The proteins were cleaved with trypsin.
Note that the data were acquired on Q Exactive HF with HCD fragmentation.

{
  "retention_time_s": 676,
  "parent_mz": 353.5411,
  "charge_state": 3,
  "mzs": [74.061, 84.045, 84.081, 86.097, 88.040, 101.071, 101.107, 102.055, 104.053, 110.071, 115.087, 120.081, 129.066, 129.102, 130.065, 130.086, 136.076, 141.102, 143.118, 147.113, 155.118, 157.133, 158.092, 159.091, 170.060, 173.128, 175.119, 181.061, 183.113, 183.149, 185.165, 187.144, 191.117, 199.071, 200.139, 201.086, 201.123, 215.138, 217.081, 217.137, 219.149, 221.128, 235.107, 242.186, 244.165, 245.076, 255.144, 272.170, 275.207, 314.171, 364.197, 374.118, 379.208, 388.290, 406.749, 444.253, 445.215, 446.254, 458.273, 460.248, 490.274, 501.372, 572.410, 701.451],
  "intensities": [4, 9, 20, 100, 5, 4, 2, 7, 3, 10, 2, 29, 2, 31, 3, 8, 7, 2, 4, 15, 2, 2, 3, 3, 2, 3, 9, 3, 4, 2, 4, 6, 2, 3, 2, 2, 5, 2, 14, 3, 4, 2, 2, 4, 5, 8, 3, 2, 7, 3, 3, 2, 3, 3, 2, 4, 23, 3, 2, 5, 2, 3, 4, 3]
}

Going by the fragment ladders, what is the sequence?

Precursor (3+) at m/z 353.5411: neutral mass 1057.601 Da.

y series, read from the C-terminus, starting from water plus a proton (19.018):
y1 147.113: +128.095 = K
y2 275.207: +128.094 = K
y3 388.290: +113.083 = L/I
y4 501.372: +113.082 = L/I
y5 572.410: +71.038 = A
y6 701.451: +129.041 = E
From: last y ion; to: whole peptide (MH+); difference: 357.16 = a stretch that the mass alone does not identify

These steps get as far as <357.16>EALLKK, leaving the gaps open. L stands for leucine or isoleucine, which have the same mass.

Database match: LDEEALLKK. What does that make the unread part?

357.16 Da is LDE, whose residues add up to 357.154.
Peptide mass: 1057.602 Da (calculated).

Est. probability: 0.99
Peak labels: y1²⁺ 74.061; Imm-E-H2O 84.045; Imm-K-NH3 84.081; Imm-L/I 86.097; Imm-D 88.040; Imm-K 101.107; Imm-E 102.055; y1-H2O 129.102; y1-NH3 130.086; y1 147.113; a2 201.123; y2 275.207; EAL internal 314.171; DEE internal 374.118; y3 388.290; y7-H2O²⁺ 406.749; y4 501.372; y5 572.410; y6 701.451